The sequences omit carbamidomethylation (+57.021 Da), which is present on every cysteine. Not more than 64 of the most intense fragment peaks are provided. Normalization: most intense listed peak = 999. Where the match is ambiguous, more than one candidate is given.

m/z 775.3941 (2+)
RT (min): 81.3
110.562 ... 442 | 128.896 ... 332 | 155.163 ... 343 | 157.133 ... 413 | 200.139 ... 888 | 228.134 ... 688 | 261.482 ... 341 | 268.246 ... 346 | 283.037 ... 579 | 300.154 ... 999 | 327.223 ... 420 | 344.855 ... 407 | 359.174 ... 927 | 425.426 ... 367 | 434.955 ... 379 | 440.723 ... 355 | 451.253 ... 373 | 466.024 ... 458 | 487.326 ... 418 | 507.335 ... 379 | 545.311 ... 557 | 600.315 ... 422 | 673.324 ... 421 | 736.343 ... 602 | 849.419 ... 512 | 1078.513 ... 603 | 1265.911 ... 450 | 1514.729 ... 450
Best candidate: NLMLQTTEETIEK
Chance of being right: 90%
Other contenders: none in contention
Chemical formula: C65H112N16O25S | Theoretical neutral mass: 1548.7705 Da | Precursor mass error: +2.0 ppm | Explained intensity: 29% | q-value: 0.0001 | Source protein: APOBEC1 complementation factor (A1CF, A0A671WUU6) | Position in protein: 238-250
Fragment annotation: a2 at 200.139, b2 at 228.134, b3 at 359.174, b5 at 600.315, y7 at 849.419, y9 at 1078.513

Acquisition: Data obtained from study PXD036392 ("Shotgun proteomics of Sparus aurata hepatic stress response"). The sample is from Sparus aurata. Recorded for this sample: material: liver; trial: net handling; time: 45 days. Digestion: trypsin. Measurements were performed with Q Exactive as the instrument.